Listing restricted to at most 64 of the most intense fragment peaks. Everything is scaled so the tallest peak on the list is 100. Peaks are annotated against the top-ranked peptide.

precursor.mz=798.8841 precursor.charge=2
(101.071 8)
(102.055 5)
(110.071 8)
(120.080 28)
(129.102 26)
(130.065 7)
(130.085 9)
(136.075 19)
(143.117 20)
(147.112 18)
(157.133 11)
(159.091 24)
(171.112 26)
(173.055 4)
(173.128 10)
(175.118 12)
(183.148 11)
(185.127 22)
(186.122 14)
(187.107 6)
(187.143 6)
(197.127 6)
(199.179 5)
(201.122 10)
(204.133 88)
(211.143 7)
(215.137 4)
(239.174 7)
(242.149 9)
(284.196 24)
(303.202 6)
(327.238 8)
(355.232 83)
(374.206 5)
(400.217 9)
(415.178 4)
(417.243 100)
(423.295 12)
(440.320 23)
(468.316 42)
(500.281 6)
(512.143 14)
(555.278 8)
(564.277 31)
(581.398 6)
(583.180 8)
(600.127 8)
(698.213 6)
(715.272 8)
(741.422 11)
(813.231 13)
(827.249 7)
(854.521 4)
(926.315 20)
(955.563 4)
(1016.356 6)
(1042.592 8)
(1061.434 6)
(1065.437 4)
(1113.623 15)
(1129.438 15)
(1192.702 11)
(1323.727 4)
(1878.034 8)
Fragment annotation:
* 147.112 = y1
* 204.133 = y2
* 303.202 = y3
* 417.243 = y4
* 564.277 = y5
* 715.272 = y6
* 1016.356 = y9
* 1129.438 = y10
* 171.112 = b2
* 284.196 = b3
* 355.232 = b4
* 468.316 = b5
* 581.398 = b6
* 129.102 = y1-18
* 130.085 = y1-17
* 186.122 = y2-18
* 187.107 = y2-17
* 400.217 = y4-17
* 500.281 = y5-64
* 143.117 = a2
* 327.238 = a4
* 440.320 = a5
* 157.133 = int(IA-28)
* 185.127 = int(IA)
* 415.178 = int(LDDA)
* 512.143 = int(C[+47.9847]M[+15.9949]NV)
Candidates, best first:
  GIIAILDDAC[+47.9847]M[+15.9949]NVGK - 90%
Modified residues: trioxidation on C10 and oxidation on M11 | Chemical formula: C65H113N17O25S2 | Theoretical neutral mass: 1595.7535 Da | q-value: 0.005 | Species: Homo sapiens | Precursor neutral mass: 1595.754 Da | Stretches of unproven order: G1-I2, D7-A9

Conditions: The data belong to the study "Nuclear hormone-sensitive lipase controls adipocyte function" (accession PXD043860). Species sampled: Homo sapiens. The proteins underwent trypsin digestion. Recorded on Q Exactive. Where isotope peaks gave a fragment's charge, it was converted to its singly charged m/z.